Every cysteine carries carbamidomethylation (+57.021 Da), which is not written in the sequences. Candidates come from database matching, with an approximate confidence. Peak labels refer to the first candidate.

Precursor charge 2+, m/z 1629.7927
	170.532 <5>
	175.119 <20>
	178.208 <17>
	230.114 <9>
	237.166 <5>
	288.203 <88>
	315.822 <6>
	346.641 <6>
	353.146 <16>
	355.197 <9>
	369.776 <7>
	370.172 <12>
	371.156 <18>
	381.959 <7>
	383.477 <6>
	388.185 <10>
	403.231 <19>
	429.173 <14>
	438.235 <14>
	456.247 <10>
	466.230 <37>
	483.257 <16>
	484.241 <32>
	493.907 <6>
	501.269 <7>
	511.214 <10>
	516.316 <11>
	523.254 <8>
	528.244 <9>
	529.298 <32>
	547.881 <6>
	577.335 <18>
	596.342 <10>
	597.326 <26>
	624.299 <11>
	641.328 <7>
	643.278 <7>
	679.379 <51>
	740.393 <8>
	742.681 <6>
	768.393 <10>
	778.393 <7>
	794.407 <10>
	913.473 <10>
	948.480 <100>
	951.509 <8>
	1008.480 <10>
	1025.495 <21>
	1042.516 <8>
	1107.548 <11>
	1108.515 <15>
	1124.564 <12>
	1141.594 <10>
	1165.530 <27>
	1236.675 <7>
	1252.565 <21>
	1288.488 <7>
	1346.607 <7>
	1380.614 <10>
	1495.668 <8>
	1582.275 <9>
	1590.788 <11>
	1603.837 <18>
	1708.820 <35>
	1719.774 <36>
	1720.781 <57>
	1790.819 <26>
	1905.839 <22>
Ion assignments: y1 = 175.119, y2 = 288.203, y3 = 403.231, y4 = 516.316, y5 = 679.379, y6 = 794.407, y8 = 948.480, y9 = 1108.515, y10 = 1165.530, y11 = 1252.565, y12 = 1380.614, y15 = 1719.774, y16 = 1790.819, y17 = 1905.839, b2 = 230.114, b4 = 388.185, b5 = 501.269, b9 = 913.473, b10 = 1042.516, b11 = 1141.594, b4-18 = 370.172, b4-17 = 371.156, b5-18 = 483.257, b5-17 = 484.241, b6-18 = 596.342, b6-17 = 597.326, b8-17 = 768.393, b10-17 = 1025.495, b11-17 = 1124.564, internal NGQE = 429.173, y15 iso1 = 1720.781
Putative peptide: QTGTIINGQEVLVDAPQNQSGCPGDYLDLR - almost certain
Modifications: only the fixed ones; Monoisotopic mass: 3257.5623 Da; Precursor mass error: +2.6 ppm; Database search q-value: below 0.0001; Protein match: Hypothetical lipoprotein (Fjoh_4843, A5FAC1); Location: 42-71; Taxon: Flavobacterium johnsoniae; Precursor neutral mass: 3257.571 Da

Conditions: Sampled organism(s): Flavobacterium johnsoniae UW101. Recorded for this sample: strain: UW101; extract: SDS-PAGE gel bands, trypsin digest. Digestion protease: trypsin. MS used: Orbitrap Fusion Lumos.